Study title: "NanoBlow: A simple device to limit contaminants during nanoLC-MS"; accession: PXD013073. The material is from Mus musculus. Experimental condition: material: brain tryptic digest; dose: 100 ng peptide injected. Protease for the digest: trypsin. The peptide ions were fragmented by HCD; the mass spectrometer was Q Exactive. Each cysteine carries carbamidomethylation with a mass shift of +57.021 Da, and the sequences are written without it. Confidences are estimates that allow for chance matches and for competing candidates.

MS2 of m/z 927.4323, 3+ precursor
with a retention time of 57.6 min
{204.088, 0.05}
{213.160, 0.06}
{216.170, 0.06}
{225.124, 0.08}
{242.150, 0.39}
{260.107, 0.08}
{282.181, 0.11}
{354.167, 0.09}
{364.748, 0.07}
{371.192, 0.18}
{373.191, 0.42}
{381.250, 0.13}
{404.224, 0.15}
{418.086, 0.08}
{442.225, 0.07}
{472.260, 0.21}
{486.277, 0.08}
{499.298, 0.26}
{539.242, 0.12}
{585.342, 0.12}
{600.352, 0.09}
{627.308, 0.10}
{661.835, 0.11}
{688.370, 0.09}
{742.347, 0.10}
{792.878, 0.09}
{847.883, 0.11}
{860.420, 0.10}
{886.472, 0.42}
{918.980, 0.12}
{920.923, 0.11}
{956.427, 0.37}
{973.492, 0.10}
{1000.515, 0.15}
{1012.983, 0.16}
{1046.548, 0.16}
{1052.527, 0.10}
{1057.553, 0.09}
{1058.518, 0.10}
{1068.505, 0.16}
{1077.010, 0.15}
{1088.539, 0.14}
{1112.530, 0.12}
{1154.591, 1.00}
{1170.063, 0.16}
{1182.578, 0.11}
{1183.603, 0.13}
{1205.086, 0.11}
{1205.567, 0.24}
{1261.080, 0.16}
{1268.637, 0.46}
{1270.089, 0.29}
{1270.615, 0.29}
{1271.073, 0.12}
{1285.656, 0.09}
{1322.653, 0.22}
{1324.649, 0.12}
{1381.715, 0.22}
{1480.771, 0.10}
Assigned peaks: 499.298 -> y4 | 600.352 -> y5 +T | 860.420 -> y7 +EM | 1088.539 -> y9 +DL | 1322.653 -> y11 +PH | 661.835 -> y11^2+ | 920.923 -> y15^2+ | 956.427 -> y16^2+ +A | 1012.983 -> y17^2+ +L | 1077.010 -> y18^2+ +Q | 1112.530 -> y19^2+ +A | 1170.063 -> y20^2+ +N(deam) | 1205.567 -> y21^2+ +A | 1270.089 -> y22^2+ +E | 242.150 -> b2 +LQ | 371.192 -> b3 +E | 442.225 -> b4 +A | 847.883 -> y14-17^2+ | 1068.505 -> y18-17^2+ | 1261.080 -> y22-18^2+ | 225.124 -> b2-17 | 354.167 -> b3-17 | 539.242 -> b5-18
Suggested sequence: LQEAN(deam)AQLAEQTCPHDLEMTPVQR
Confidence: 70%
Other candidates: LQEANAQLAEQTCPHDLEMTPVQR as its M+1 isotope (confidence 30%)
The extra dalton could be deamidation or an isotope peak.
Taxon: Mus musculus
Neutral mass: 2779.275 Da